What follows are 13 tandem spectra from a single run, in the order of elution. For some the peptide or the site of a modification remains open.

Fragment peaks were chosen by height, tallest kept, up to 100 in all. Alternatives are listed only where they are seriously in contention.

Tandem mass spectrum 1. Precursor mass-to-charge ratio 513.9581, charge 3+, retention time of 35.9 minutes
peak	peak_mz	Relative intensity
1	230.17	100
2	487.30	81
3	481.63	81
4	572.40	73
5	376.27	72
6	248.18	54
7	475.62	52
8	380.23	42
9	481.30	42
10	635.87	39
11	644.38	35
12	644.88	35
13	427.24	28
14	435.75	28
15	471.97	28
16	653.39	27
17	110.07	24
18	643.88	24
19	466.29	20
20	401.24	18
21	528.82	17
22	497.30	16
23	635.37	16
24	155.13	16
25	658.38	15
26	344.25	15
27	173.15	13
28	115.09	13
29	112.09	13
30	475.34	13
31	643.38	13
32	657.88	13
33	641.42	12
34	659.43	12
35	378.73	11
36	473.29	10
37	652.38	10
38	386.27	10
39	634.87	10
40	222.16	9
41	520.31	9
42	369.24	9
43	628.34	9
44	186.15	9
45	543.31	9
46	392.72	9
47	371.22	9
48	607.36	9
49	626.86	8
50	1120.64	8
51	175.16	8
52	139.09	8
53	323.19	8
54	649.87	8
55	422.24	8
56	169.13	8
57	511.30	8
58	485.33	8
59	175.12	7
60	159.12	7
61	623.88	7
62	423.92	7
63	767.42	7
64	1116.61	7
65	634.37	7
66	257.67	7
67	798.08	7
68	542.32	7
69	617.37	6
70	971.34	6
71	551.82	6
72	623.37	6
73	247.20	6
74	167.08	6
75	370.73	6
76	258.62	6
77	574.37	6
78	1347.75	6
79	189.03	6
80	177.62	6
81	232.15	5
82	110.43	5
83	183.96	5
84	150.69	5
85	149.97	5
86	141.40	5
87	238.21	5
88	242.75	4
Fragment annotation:
y1	376.27
y2	475.34
y3	572.40
b1	386.27
b2^2	257.67
b3^2	323.19
b4^2	401.24
y4-H3PO4	641.42
y7-H3PO4^2	528.82
b2-NH3	497.30
b3-NH3	628.34
b4-NH3^2	392.72
b5-H3PO4^2	435.75
a3	617.37
precursor-H3PO4^3	481.30
Imm-R-NH3	112.09
tag ion	230.17
Proposed sequence: [TMT6plex]-RQMRS[Phospho]PVK[TMT6plex]
Confidence in the match: very strong
Bond coverage: 7 of 7 | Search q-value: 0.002 | Organism: Homo sapiens

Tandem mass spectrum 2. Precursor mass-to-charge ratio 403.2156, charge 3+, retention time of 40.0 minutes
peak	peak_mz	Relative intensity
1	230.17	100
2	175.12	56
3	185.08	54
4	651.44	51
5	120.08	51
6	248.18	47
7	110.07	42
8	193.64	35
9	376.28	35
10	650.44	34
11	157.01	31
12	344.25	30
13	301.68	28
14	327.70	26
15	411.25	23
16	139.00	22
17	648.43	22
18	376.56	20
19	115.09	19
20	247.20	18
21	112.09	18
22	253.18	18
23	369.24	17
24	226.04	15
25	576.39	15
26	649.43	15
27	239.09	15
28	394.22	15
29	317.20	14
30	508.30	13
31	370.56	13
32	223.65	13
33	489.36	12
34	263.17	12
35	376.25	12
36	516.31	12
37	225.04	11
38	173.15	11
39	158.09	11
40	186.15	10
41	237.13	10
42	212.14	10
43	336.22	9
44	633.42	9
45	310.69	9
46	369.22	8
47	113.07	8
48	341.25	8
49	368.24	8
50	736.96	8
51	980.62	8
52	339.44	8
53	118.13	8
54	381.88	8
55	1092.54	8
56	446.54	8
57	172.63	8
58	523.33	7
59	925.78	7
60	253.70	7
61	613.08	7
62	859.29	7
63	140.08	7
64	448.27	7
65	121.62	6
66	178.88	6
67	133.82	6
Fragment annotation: no ion series assigned
Proposed sequence: not identified

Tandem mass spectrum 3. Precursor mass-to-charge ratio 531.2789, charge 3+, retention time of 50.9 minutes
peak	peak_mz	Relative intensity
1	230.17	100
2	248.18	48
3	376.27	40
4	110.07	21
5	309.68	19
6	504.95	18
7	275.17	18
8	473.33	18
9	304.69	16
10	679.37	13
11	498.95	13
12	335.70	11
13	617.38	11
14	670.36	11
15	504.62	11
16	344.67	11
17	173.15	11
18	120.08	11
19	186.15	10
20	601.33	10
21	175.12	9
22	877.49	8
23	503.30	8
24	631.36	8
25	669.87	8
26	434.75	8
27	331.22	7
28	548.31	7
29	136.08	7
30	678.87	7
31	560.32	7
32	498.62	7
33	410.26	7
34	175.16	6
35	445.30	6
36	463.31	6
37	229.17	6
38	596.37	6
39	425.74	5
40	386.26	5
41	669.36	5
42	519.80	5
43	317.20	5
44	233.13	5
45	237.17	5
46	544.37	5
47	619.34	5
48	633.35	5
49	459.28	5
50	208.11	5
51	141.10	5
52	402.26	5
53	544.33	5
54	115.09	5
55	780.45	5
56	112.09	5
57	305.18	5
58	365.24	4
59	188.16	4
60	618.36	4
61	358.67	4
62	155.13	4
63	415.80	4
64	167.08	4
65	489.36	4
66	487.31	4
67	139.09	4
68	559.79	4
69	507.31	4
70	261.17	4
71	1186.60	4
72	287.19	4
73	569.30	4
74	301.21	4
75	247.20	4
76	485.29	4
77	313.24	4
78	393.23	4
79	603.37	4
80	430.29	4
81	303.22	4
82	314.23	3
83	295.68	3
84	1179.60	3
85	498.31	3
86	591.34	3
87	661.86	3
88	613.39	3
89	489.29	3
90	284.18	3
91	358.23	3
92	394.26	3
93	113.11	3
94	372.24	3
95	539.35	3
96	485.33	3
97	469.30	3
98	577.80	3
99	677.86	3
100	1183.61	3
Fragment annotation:
y1	376.27
b1	331.22
b2	430.29
b3	487.31
b4	544.33
b5	631.36
y2-H3PO4	445.30
y3-H3PO4	560.32
b3-H2O	469.30
b9-H3PO4^2	559.79
a1	303.22
a5	603.37
precursor-H3PO4^3	498.62
Imm-R-NH3	112.09
Imm-F	120.08
tag ion	230.17
Proposed sequence: [TMT6plex]-TVGGSFRDS[Phospho]K[TMT6plex]
Confidence in the match: strong
Runners-up: [TMT6plex]-TVGGS[Phospho]FRDSK[TMT6plex] (very weak)
Bond coverage: 6 of 9 | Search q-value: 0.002 | Organism: Homo sapiens

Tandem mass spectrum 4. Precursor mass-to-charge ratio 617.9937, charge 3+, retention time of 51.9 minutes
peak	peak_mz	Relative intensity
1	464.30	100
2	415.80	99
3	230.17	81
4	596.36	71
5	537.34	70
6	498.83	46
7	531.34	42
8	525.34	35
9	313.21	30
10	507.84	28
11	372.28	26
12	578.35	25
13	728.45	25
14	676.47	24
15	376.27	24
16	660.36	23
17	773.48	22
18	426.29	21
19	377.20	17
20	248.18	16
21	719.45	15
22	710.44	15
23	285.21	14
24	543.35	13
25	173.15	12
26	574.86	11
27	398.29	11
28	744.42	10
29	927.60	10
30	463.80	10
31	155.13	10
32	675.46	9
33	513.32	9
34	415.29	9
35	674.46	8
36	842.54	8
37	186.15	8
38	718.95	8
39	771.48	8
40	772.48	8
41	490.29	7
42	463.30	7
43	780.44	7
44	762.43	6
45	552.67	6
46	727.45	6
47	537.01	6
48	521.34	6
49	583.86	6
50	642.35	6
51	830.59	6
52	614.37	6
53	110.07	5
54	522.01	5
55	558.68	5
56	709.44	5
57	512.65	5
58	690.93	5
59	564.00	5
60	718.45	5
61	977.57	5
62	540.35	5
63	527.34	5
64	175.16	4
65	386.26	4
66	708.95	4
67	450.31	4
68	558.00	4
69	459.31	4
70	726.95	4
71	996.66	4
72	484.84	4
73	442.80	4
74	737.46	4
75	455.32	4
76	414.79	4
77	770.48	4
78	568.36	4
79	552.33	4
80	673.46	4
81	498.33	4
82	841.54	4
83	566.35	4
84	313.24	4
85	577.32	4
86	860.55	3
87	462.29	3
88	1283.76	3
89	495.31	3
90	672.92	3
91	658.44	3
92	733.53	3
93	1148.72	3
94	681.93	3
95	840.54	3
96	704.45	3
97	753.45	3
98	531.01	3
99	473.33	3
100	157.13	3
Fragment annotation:
y1	376.27
y2	733.53
y3	830.59
y3^2	415.80
b1	377.20
b2	490.29
b3	577.32
y4-H3PO4^2	450.31
y5-H3PO4	996.66
y5-H3PO4^2	498.83
b2-CH4SO	426.29
b3-CH4SO	513.32
b4-H3PO4	660.36
a2	462.29
tag ion	230.17
Proposed sequence: [TMT6plex]-M[Oxidation]IST[Phospho]PS[Phospho]PK[TMT6plex]K[TMT6plex]
Confidence in the match: very strong
Bond coverage: 6 of 8 | Organism: Homo sapiens

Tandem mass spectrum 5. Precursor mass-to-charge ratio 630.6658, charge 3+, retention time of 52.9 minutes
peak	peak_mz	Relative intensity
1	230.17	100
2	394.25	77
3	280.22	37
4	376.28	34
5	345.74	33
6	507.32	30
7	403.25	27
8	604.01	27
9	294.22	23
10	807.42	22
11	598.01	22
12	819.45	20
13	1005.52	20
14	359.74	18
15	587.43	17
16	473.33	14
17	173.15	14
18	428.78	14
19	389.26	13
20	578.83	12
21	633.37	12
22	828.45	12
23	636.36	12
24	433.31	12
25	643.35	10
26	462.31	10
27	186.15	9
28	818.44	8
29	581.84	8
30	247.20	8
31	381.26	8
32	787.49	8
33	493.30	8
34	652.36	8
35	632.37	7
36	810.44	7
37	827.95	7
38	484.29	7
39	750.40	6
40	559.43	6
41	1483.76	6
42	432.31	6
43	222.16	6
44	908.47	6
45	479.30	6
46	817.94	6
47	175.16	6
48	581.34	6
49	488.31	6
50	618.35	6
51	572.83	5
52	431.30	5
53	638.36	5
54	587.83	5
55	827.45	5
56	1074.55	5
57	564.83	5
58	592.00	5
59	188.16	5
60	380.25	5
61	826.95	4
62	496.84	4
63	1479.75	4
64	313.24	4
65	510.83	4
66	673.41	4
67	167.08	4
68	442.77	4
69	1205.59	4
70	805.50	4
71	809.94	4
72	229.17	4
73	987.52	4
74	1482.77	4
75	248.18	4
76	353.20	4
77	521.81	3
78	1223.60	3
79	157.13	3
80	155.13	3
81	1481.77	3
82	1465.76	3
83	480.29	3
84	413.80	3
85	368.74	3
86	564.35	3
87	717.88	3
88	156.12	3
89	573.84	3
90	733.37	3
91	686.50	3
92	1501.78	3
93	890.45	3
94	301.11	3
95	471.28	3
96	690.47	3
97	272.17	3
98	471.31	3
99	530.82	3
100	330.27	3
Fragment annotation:
y1	376.28
y2	507.32
y3	636.36
y4	750.40
y5	807.42
y6	908.47
y7	1005.52
b1	587.43
b1^2	294.22
b2^2	359.74
y3-H2O	618.35
y4-NH3	733.37
y6-H2O	890.45
y7-H2O	987.52
y8-H3PO4	1074.55
y9-H3PO4	1205.59
b3-H3PO4	787.49
b3-H3PO4^2	394.25
b4-H3PO4^2	442.77
b5-H3PO4^2	493.30
b6-H3PO4^2	521.81
b7-H3PO4^2	578.83
b8-H3PO4^2	643.35
a1	559.43
a2	690.47
precursor-H3PO4^3	598.01
internal GNE	301.11
tag ion	230.17
Proposed sequence: [TMT6plex]-K[TMT6plex]MS[Phospho]PTGNEMK[TMT6plex]
Confidence in the match: very strong
Bond coverage: 9 of 9 | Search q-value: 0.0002 | Organism: Homo sapiens

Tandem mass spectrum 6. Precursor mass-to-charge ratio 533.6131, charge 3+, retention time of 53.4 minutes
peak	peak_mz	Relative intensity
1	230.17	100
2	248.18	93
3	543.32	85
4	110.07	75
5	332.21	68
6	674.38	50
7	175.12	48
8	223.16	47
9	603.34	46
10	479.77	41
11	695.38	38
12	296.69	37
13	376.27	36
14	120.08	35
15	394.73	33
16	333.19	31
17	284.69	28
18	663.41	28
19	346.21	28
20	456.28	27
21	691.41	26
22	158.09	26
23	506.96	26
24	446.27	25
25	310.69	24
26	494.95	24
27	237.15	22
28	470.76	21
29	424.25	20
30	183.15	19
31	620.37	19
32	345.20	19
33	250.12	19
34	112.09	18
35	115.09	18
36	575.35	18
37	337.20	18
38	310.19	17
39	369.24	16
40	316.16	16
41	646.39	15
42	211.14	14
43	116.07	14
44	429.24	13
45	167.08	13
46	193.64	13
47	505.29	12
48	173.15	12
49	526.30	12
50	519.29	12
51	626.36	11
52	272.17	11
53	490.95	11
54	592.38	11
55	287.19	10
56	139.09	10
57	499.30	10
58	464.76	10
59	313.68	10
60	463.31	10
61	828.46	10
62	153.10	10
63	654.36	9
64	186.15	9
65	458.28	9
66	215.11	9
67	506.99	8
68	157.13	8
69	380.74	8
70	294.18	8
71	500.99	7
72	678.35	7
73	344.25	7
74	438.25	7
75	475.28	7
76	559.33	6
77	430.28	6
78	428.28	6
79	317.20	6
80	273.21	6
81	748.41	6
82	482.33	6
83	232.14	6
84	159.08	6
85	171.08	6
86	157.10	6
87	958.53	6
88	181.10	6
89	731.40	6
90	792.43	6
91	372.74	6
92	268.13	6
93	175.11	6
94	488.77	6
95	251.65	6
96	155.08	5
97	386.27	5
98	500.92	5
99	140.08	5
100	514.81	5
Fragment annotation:
y1	175.12
y2	232.14
y3	333.19
y4	446.27
y5	543.32
y5^2	272.17
b1	386.27
b1^2	193.64
b2^2	237.15
b3	620.37
b3^2	310.69
b4	691.41
b4^2	346.21
b5^2	394.73
b6^2	438.25
y1-NH3	158.09
y2-NH3	215.11
y3-NH3	316.16
y4-NH3	429.24
y5-NH3	526.30
y6-H3PO4	626.36
y6-H3PO4^2	313.68
b2-NH3	456.28
b3-NH3	603.34
b4-NH3	674.38
b7-H3PO4	958.53
b7-H3PO4^2	479.77
a3	592.38
a4	663.41
Imm-R-NH3	112.09
Imm-F	120.08
tag ion	230.17
Proposed sequence: [TMT6plex]-RSFAPST[Phospho]PLTGR
Confidence in the match: strong
Bond coverage: 11 of 11 | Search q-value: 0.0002 | Organism: Homo sapiens

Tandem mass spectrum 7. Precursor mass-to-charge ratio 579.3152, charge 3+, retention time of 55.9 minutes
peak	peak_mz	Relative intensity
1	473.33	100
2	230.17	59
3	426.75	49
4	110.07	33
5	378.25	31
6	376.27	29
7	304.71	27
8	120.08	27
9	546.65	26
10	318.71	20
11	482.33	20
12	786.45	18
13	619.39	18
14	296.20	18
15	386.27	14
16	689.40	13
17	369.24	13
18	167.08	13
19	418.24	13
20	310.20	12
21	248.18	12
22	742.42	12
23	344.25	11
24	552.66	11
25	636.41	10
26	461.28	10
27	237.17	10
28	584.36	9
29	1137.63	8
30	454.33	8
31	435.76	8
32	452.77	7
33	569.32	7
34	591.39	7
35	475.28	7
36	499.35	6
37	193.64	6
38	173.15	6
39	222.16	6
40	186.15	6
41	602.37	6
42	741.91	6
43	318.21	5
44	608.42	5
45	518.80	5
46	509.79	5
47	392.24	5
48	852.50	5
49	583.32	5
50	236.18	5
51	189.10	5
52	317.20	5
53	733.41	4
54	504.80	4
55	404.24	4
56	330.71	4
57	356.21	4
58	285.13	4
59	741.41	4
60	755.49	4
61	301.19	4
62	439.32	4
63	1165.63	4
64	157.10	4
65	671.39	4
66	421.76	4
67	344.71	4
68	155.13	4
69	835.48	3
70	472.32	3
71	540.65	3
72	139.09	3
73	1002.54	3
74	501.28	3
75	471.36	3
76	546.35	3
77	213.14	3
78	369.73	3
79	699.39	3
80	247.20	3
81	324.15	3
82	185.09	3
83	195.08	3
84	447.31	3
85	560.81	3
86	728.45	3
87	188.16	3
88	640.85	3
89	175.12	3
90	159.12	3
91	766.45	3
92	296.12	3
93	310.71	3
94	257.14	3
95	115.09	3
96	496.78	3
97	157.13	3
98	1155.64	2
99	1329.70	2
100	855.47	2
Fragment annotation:
y1	376.27
y2	473.33
y2^2	237.17
y3	602.37
y4	689.40
y5	786.45
b1	386.27
b1^2	193.64
b2	499.35
b3	636.41
b3^2	318.71
b4^2	392.24
y3-H2O	584.36
y4-H2O	671.39
y6-H3PO4	855.47
y7-H3PO4	1002.54
b2-NH3	482.33
b3-NH3	619.39
b3-NH3^2	310.20
b4-NH3	766.45
b5-H3PO4	852.50
b5-H3PO4^2	426.75
b6-H3PO4^2	475.28
b7-H3PO4^2	518.80
b8-H3PO4	1165.63
b8-H3PO4^2	583.32
a2	471.36
a3	608.42
precursor-H3PO4^3	546.65
internal PS-CO	157.10
internal PS-H2O	167.08
internal PS	185.09
internal HF-CO	257.14
internal HF	285.13
Imm-H	110.07
Imm-F	120.08
tag ion	230.17
Proposed sequence: [TMT6plex]-RIHFS[Phospho]PSEPK[TMT6plex]
Confidence in the match: very strong
Bond coverage: 9 of 9 | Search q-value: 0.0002 | Organism: Homo sapiens

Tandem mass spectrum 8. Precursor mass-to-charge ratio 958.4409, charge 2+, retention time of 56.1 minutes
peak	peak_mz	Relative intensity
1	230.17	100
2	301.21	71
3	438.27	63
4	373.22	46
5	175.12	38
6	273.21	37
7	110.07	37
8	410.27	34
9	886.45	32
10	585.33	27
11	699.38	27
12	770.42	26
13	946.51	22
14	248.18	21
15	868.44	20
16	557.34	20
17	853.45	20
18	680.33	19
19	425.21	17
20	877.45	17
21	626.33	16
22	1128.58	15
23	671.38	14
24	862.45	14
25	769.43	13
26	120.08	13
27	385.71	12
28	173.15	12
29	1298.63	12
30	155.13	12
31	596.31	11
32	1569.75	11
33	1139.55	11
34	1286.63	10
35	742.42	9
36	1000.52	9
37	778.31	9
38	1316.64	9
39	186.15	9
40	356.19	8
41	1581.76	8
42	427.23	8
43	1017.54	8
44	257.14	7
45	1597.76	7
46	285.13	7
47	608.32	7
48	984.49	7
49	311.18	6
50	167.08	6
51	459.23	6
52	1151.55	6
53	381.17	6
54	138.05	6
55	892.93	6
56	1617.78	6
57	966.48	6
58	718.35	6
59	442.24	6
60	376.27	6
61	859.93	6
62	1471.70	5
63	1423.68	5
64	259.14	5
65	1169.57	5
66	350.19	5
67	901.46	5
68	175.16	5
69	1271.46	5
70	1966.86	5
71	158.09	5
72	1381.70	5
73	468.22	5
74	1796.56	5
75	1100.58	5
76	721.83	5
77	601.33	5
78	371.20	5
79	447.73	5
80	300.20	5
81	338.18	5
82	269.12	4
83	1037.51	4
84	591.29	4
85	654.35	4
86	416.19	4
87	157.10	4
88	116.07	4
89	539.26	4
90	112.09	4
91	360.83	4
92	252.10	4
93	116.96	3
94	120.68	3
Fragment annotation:
y1	175.12
y3	373.22
b1	301.21
b2	438.27
b3	585.33
b4	699.38
b5	770.42
y1-NH3	158.09
y2-NH3	259.14
y3-NH3	356.19
y4-H3PO4	442.24
y6-H3PO4	626.33
y8-H3PO4	901.46
b6-CH4SO	853.45
b7-CH4SO	1000.52
b8-CH4SO	1128.58
a1	273.21
a2	410.27
a3	557.34
a4	671.38
a5	742.42
internal HF-CO	257.14
internal HF	285.13
Imm-H	110.07
Imm-R-NH3	112.09
Imm-F	120.08
tag ion	230.17
Proposed sequence: [TMT6plex]-AHFNAM[Oxidation]FQPSS[Phospho]PTR
Confidence in the match: strong
Bond coverage: 7 of 13 | Organism: Homo sapiens

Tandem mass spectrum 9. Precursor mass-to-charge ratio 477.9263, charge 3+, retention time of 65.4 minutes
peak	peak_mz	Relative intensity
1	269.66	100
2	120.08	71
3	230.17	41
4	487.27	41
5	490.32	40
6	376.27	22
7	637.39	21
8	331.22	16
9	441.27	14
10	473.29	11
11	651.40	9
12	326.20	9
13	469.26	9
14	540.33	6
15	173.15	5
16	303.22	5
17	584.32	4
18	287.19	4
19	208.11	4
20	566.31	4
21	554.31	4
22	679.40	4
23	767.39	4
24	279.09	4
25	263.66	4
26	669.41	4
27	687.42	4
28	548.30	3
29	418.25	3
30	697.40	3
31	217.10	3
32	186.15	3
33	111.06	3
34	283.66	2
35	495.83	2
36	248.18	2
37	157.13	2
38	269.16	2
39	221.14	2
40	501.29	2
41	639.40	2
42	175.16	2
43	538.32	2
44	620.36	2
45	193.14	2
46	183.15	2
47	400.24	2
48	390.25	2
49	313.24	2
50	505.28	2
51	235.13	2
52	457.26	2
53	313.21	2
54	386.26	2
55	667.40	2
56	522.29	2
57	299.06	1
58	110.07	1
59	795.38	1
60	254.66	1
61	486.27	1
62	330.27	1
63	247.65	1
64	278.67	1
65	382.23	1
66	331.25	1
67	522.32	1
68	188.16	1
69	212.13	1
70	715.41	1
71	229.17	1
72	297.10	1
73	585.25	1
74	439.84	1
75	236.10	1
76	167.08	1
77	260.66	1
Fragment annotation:
y1	376.27
y2	490.32
y3	637.39
b1	331.22
b2	418.25
b3	585.25
b5	795.38
y2-NH3	473.29
y3-NH3	620.36
b2-H2O	400.24
b3-H3PO4	487.27
b4-H3PO4	584.32
b5-H3PO4	697.40
a1	303.22
a2	390.25
a5	767.39
Imm-F	120.08
tag ion	230.17
Proposed sequence: [TMT6plex]-TSS[Phospho]PLFNK[TMT6plex]
Confidence in the match: very strong
Bond coverage: 6 of 7 | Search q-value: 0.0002 | Organism: Homo sapiens

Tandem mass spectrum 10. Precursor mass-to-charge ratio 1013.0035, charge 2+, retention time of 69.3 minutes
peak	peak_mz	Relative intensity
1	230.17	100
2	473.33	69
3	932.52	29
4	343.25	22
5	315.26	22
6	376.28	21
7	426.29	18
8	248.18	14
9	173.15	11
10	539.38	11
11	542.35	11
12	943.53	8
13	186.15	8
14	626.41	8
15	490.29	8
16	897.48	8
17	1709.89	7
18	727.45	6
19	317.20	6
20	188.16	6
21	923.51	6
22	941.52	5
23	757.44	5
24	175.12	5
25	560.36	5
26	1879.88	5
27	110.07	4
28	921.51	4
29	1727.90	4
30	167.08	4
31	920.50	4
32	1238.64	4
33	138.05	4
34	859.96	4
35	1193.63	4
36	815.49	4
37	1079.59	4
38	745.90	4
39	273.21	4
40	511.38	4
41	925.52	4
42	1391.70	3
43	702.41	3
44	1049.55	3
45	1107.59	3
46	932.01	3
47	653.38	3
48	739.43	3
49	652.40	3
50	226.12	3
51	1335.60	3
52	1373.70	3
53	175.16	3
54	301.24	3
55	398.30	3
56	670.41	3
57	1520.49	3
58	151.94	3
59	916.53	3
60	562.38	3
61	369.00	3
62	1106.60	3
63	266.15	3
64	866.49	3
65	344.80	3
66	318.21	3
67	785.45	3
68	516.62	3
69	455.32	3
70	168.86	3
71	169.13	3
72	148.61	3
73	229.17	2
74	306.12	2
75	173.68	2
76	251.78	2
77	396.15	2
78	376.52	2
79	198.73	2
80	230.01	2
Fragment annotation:
y1	376.28
y2	473.33
y3	560.36
y9	1335.60
b1	343.25
b2	490.29
y2-H2O	455.32
y3-H2O	542.35
y4-H2O	670.41
y5-H3PO4	757.44
y6-H3PO4	920.50
y7-H3PO4	1049.55
b2-CH4SO	426.29
b3-CH4SO	539.38
b4-CH4SO	626.41
b5-CH4SO	727.45
b7-CH4SO	943.53
b8-CH4SO	1106.60
a1	315.26
tag ion	230.17
y6-H3PO4 isotope	921.51
b8-CH4SO isotope	1107.59
Proposed sequence: [TMT6plex]-LM[Oxidation]LSTSEYS[Phospho]QSPK[TMT6plex]
Confidence in the match: weak
Runners-up: [TMT6plex]-LM[Oxidation]LSTSEYSQS[Phospho]PK[TMT6plex] (very weak)
Organism: Homo sapiens

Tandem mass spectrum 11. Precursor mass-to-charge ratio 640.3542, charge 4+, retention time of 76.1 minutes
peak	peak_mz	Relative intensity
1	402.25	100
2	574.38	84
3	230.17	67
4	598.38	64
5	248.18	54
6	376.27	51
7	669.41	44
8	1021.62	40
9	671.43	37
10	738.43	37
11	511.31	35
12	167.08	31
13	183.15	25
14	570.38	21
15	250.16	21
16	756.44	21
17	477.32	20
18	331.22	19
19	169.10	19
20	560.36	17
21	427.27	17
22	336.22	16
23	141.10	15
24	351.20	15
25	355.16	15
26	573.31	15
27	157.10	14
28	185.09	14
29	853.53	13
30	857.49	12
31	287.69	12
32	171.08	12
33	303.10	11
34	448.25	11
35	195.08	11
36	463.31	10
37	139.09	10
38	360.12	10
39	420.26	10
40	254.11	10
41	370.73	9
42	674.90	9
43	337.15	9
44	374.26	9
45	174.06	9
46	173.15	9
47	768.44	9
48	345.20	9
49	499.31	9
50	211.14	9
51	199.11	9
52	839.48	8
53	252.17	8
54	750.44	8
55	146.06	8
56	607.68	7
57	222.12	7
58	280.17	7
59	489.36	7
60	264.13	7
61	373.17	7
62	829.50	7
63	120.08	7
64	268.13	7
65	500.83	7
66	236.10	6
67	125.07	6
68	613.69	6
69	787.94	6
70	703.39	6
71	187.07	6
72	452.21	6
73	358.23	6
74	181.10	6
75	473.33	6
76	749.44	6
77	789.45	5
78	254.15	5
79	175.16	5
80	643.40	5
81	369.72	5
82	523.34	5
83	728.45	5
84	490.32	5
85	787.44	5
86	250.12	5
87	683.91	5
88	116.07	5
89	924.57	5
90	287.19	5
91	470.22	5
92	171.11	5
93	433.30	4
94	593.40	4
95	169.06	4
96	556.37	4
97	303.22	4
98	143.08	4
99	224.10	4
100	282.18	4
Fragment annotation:
y1	376.27
y2	477.32
y3	574.38
y3^2	287.69
y4	671.43
y4^2	336.22
b1	331.22
b2	402.25
b3	499.31
b4	598.38
b5	669.41
b6	756.44
b7	857.49
y3-H2O	556.37
y5-H3PO4^2	370.73
y6-H3PO4	853.53
y6-H3PO4^2	427.27
y7-H3PO4	924.57
y8-H3PO4	1021.62
y8-H3PO4^2	511.31
b6-H2O	738.43
b7-H2O	839.48
a1	303.22
a2	374.26
a4	570.38
a6	728.45
a7	829.50
internal AP-CO	141.10
internal PS-CO	157.10
internal PS-H2O	167.08
internal AP	169.10
internal VA	171.11
internal TP-H2O	181.10
internal PI-CO	183.15
internal PS	185.09
internal TP	199.11
internal PI	211.14
internal IPA	282.18
internal STPS	373.17
internal PSSTP	470.22
tag ion	230.17
Proposed sequence: [TMT6plex]-TAPVASTPSSTPIPALS[Phospho]PPTK[TMT6plex]
Confidence in the match: very strong
Bond coverage: 11 of 20 | Organism: Homo sapiens

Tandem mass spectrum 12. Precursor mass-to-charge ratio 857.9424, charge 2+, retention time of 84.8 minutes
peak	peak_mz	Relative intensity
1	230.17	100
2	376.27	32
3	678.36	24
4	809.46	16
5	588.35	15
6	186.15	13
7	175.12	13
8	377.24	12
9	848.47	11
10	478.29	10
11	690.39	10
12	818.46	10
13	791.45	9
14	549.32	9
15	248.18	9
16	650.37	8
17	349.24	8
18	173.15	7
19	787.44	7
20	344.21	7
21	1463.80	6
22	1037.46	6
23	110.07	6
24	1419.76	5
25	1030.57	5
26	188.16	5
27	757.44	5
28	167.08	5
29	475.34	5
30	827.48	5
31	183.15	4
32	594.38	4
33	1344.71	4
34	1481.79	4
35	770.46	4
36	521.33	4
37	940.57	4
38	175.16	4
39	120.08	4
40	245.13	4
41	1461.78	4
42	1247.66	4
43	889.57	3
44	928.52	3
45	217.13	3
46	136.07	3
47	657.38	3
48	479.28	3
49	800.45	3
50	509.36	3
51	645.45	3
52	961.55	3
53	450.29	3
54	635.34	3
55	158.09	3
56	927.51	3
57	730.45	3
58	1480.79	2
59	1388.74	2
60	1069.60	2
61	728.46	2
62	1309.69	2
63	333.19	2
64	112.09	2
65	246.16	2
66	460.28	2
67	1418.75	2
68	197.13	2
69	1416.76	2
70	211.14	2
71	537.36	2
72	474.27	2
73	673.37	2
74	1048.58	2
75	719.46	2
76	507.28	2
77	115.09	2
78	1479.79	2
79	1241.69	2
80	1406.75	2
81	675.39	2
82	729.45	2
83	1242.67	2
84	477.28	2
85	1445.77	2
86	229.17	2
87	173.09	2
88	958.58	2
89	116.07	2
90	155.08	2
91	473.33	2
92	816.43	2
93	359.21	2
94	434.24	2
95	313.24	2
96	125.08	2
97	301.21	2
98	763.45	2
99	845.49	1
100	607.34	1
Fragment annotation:
y1	175.12
y2	246.16
y6	791.45
y7	848.47
b1	344.21
y1-NH3	158.09
y9-H3PO4	1030.57
Imm-R-NH3	112.09
Imm-F	120.08
tag ion	230.17
Proposed sequence: [TMT6plex]-NATAVT[Phospho]GRFIEAR
Confidence in the match: very weak
Runners-up: [TMT6plex]-NAT[Phospho]AVTGRFIEAR (very weak)

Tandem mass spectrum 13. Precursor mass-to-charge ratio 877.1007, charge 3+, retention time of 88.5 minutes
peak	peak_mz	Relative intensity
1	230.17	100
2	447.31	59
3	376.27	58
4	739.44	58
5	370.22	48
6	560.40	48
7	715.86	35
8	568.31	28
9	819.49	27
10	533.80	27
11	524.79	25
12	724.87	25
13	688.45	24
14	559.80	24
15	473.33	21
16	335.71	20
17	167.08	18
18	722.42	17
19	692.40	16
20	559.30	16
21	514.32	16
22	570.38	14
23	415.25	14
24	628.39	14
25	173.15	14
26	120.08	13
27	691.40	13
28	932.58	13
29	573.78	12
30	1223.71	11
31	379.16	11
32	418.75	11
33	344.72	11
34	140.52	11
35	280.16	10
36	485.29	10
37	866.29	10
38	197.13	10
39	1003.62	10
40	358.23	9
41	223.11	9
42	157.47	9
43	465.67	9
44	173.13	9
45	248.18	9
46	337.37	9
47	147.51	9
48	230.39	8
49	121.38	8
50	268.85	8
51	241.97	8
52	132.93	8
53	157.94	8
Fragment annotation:
y1	376.27
y2	447.31
y3	560.40
y4	688.45
y5	819.49
y6	932.58
y7	1003.62
b2	358.23
b3	415.25
b4	514.32
b5^2	335.71
b9^2	573.78
b6-H3PO4	739.44
b6-H3PO4^2	370.22
b7-H3PO4^2	418.75
b9-H3PO4^2	524.79
b10-H3PO4^2	568.31
tag ion	230.17
Proposed sequence: [TMT6plex]-GAGVRS[Phospho]PPDSPT[Phospho]DALMQLAK[TMT6plex]
Confidence in the match: moderate
Runners-up: [TMT6plex]-GAGVRS[Phospho]PPDS[Phospho]PTDALMQLAK[TMT6plex] (very weak)
Organism: Homo sapiens

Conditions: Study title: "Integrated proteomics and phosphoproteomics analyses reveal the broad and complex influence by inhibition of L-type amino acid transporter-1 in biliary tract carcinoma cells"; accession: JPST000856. This sample is of Homo sapiens origin. Enzyme: trypsin. Mass spectrometer used: Q Exactive.